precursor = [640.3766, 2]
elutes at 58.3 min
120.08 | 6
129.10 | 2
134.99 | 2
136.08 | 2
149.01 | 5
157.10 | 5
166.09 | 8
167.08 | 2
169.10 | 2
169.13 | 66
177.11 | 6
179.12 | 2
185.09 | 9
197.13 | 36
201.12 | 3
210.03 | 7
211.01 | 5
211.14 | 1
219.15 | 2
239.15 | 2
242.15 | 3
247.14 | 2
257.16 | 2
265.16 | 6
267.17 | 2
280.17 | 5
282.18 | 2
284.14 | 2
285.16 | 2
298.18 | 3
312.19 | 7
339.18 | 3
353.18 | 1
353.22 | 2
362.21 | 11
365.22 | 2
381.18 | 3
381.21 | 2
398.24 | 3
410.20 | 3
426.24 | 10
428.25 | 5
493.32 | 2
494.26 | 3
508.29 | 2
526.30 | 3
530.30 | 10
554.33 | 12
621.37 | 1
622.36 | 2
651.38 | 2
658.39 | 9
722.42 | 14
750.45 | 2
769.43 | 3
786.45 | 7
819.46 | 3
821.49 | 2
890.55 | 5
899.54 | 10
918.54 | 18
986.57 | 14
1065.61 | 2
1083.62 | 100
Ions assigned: 166.09 -> y1+ +F; 265.16 -> y2+ +V; 362.21 -> y3+ +P; 530.30 -> y5+ +PA; 658.39 -> y6+ +K; 786.45 -> y7+ +Q; 899.54 -> y8+ +L; 986.57 -> y9+ +S; 1083.62 -> y10+ +P; 197.13 -> b2+ +PV; 381.21 -> b4+ +PS; 622.36 -> b6+ +LQ; 750.45 -> b7+ +K; 918.54 -> b9+ +PA; 247.14 -> y2-H2O+; 769.43 -> y7-NH3+; 1065.61 -> y10-H2O+; 179.12 -> b2-H2O+; 169.13 -> a2+; 353.22 -> a4+; 890.55 -> a9+; 157.10 -> PS-CO internal; 167.08 -> PS-H2O internal; 169.10 -> PA internal; 185.09 -> PS internal; 201.12 -> SL internal; 242.15 -> LQ internal; 257.16 -> QK internal; 280.17 -> PSL-H2O internal; 298.18 -> PSL internal; 365.22 -> PAPV internal; 426.24 -> PSLQ internal; 554.33 -> PSLQK internal; 651.38 -> PSLQKP internal; 120.08 -> F immonium
Best match: PVPSLQKPAPVF
Certainty: 99%
Lower-ranked matches: none found
Chemical formula: C62H98N14O15 | Monoisotopic mass: 1278.7336 Da | Error: +3.9 ppm | Backbone bonds with an ion: 9 of 11 | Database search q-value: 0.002 | Protein's organism: Tenebrio molitor | Observed mass: 1278.739 Da | Order not shown by the fragments: P1-V2, P8-A9

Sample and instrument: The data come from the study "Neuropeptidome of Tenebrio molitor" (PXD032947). The material is from Tenebrio molitor. The workflow contained no protease digestion step. The mass spectrometer used for acquisition was Q Exactive.